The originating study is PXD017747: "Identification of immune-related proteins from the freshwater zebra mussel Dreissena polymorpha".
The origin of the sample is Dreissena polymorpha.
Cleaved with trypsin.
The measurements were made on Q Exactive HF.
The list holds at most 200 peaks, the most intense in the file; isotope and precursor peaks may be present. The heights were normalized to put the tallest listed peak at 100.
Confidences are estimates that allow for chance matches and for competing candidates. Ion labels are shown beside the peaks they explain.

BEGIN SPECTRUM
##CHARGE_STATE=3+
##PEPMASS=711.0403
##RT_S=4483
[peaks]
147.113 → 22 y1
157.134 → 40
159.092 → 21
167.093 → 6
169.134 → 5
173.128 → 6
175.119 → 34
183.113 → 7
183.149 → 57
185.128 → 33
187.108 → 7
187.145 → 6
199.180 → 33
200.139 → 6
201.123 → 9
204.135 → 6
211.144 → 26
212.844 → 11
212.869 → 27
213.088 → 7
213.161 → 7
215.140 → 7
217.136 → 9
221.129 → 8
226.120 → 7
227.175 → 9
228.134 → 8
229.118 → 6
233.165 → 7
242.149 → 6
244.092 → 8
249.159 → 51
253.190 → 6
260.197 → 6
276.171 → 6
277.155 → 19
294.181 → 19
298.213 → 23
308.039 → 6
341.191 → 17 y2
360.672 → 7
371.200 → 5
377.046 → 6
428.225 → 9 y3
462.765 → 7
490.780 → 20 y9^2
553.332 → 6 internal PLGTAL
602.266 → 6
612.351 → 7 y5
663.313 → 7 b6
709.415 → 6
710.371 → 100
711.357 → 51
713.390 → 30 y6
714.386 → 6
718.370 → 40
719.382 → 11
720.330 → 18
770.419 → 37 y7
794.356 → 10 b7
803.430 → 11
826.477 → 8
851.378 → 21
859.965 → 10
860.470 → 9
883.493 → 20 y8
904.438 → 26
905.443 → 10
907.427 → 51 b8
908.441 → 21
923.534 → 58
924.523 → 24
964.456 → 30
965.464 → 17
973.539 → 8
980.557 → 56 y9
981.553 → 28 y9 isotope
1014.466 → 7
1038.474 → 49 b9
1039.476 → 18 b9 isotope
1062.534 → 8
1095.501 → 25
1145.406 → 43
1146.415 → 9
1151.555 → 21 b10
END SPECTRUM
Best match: KGDFNTMLMLPLGTALSH(+57.02)K
ID confidence: 60%
Competing matches: KGDFNTMLMLPLGTALSHK(+57.02) - 15%